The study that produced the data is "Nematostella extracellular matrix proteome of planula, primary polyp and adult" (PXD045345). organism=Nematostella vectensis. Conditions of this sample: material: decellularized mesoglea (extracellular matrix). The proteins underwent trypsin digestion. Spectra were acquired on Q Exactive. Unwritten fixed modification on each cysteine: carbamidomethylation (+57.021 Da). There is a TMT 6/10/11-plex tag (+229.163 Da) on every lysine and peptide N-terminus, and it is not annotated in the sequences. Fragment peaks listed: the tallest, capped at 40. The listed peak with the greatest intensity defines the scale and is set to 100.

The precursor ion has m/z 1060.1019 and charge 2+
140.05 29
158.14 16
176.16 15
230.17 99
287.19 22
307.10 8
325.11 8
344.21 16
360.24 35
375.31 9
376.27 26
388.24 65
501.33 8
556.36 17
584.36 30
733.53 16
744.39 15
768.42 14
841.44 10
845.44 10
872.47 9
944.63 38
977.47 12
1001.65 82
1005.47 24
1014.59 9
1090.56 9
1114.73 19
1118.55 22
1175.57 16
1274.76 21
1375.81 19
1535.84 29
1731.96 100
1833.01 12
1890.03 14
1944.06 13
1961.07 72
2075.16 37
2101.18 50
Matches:
1. GTPVCTCIGPNKK [0.99]
PTMs: only the fixed ones | Monoisotopic mass: 2118.1898 Da | Mass error: -0.3 ppm | Matched intensity: 71% | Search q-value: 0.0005 | From protein: Calponin-homology (CH) domain-containing protein (NEMVEDRAFT_v1g239614, A7RNL3) | Location: 1898-1910 | Species: Nematostella vectensis | Neutral mass: 2118.189 Da
Annotation:
1731.96: y11
230.17: cleaved tag
1001.65: y5
388.24: b2
944.63: y4
360.24: a2
584.36: b4
1535.84: y9
376.27: y1
1005.47: b7
287.19: b1
1118.55: b8
1274.76: y7
1114.73: y6
1375.81: y8
556.36: a4
1175.57: b9
733.53: y2
744.39: b5
768.42: y9^2+
1833.01: y12
977.47: a7
845.44: b6
872.47: b12^2+
1090.56: a8